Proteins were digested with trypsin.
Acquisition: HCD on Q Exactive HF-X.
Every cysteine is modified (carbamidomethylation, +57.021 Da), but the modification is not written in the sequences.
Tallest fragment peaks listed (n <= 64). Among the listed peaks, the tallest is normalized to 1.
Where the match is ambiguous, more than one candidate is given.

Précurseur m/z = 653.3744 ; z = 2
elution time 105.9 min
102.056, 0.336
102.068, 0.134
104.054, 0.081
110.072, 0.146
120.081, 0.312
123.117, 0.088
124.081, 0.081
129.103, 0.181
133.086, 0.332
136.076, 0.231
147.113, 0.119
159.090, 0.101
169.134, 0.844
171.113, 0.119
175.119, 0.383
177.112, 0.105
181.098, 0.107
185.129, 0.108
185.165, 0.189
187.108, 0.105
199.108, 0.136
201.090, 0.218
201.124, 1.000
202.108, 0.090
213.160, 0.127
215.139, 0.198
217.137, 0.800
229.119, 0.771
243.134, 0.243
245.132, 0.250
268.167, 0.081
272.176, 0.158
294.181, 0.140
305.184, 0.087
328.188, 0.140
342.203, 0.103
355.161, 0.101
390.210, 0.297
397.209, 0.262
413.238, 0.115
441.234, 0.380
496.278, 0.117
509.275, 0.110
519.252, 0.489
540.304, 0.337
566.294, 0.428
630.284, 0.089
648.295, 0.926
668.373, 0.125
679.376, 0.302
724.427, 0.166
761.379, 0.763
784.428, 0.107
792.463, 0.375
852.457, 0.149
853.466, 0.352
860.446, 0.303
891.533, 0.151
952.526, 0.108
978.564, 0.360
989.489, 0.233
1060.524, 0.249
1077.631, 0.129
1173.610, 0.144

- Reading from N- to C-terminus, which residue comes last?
  Lysine, symbol K.

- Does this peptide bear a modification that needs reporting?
  No, none to report.

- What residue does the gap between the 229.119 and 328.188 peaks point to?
  Peak-to-peak difference 99.069; matches valine (V), residue mass 99.068.

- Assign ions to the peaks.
  147.113 = y1 +K | 305.184 = y3 +GT | 509.275 = y5 +GF | 566.294 = y6 +G | 679.376 = y7 +L | 792.463 = y8 +L | 891.533 = y9 +V | 978.564 = y10 +S | 1077.631 = y11 +V | 229.119 = b2 +DI | 328.188 = b3 +V | 129.103 = y1-H2O | 397.209 = b4-H2O | 496.278 = b5-H2O | 201.124 = a2 | 120.081 = imm F

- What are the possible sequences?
  DIVSVLLGGFGTK - 99%

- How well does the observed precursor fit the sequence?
  The calculated m/z comes out at 653.3743, for an error of +0.2 ppm.

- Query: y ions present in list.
  y1, y3, y5, y6, y7, y8, y9, y10 and y11.

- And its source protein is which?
  proton-translocating NAD(P)(+) transhydrogenase (Esi_0002_0232, D7FQ93), residues 962 to 974.

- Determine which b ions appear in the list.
  b2 and b3.